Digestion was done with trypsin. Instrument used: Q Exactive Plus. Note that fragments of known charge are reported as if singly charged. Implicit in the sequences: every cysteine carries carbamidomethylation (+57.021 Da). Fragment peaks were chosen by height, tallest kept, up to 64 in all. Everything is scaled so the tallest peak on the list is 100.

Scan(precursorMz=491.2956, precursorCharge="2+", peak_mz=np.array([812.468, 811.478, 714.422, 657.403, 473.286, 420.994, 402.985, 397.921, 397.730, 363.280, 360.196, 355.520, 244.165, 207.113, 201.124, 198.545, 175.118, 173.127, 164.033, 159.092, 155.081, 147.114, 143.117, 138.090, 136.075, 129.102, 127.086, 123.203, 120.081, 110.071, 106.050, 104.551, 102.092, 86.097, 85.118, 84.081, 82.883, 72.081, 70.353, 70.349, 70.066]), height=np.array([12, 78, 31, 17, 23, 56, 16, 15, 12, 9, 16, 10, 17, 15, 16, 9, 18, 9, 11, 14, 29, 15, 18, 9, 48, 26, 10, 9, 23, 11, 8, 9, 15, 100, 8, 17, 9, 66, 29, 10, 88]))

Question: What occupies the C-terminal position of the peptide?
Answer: R, arginine.

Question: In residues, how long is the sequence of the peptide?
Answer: The peptide has 10 residues.

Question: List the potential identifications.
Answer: GLPGAILANR
Probability correct: 99%

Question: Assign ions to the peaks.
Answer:
- y1, 175.118
- y3, 360.196
- y4, 473.286
- y6, 657.403
- y7, 714.422
- y8, 811.478
- y8-NH3++, 397.730
- a2, 143.117
- int. PG-CO, 127.086
- int. PG, 155.081
- imm. P, 70.066
- imm. L/I, 86.097